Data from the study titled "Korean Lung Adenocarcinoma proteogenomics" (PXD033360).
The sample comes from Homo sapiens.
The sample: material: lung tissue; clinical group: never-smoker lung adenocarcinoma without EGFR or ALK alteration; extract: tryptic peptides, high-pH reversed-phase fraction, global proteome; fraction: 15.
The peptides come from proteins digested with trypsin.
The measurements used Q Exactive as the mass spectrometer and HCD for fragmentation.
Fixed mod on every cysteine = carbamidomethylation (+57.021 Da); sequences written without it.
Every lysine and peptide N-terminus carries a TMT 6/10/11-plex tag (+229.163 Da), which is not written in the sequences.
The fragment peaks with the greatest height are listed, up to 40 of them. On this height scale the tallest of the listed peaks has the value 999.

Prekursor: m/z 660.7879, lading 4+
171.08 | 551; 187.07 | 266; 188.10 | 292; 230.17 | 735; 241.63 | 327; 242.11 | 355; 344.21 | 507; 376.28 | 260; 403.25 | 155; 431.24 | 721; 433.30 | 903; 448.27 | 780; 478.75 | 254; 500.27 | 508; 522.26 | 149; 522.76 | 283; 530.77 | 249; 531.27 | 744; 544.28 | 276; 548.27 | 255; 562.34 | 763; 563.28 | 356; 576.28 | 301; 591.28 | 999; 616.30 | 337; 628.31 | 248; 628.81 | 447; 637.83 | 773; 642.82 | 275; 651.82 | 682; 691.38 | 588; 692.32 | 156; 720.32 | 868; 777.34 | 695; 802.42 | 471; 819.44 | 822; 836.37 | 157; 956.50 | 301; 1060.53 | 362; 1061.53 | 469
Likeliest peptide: NSCEGEDEEEM(ox)EHQEEGK (confidence 90%)
Monoisotopic mass: 2639.1005 Da; Precursor error: +8.3 ppm; Protein: Ubiquitin carboxyl-terminal hydrolase 4 (USP4, Q13107); Position in protein: 654-671; Neutral mass: 2639.122 Da; Stretches of unproven order: E6-E12
Assigned peaks:
* 376.28 = y1
* 433.30 = y2
* 562.34 = y3
* 691.38 = y4
* 819.44 = y5
* 956.50 = y6
* 478.75 = y6++
* 344.21 = b1
* 431.24 = b2
* 591.28 = b3
* 720.32 = b4
* 777.34 = b5
* 802.42 = y5-NH3
* 403.25 = a2
* 563.28 = a3
* 692.32 = a4
* 187.07 = internal-EG
* 230.17 = tag ion